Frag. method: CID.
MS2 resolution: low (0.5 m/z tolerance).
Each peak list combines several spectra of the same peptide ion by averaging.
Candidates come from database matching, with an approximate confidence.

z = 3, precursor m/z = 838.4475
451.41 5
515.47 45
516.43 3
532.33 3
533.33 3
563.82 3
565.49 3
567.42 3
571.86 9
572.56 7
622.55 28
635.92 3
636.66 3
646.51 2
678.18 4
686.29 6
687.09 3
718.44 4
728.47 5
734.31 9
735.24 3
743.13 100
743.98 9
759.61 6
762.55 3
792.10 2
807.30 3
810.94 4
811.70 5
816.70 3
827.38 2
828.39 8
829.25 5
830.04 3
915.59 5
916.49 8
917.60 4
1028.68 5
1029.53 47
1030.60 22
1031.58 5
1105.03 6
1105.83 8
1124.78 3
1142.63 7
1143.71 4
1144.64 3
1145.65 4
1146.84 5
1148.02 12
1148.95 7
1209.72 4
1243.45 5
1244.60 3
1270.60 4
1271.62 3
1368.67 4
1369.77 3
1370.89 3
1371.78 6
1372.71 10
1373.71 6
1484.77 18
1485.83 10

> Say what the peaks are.
451.41: y1 | 515.47: y6 2+ | 532.33: b2 | 565.49: y2 | 571.86: y7 2+ | 622.55: b9 2+ | 635.92: y8 2+ | 718.44: b4 | 728.47: y3 | 743.13: b11 2+ | 810.94: b13-H2O 2+ | 1029.53: y6 | 1142.63: y7 | 1143.71: y7 iso1 | 1270.60: y8 | 1271.62: y8 iso1 | 1371.78: b10 | 1484.77: b11 | 1485.83: b11 iso1

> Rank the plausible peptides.
(itraq8)-NIADNPTNVQLPGM(ox)YNK(itraq8)
Est. probability: 0.99
Alternative assignments: -

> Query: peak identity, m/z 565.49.
m/z 565.49 is assigned as y2, that is, the last 2 residues (NK), charge 1+.

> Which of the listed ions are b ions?
b2, b4, b9, b10 and b11.

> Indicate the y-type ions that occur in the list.
y1, y2, y3, y6, y7 and y8.

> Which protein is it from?
Ribulose bisphosphate carboxylase/oxygenase activase, chloroplastic (RCA, P10896), residues 256 to 272.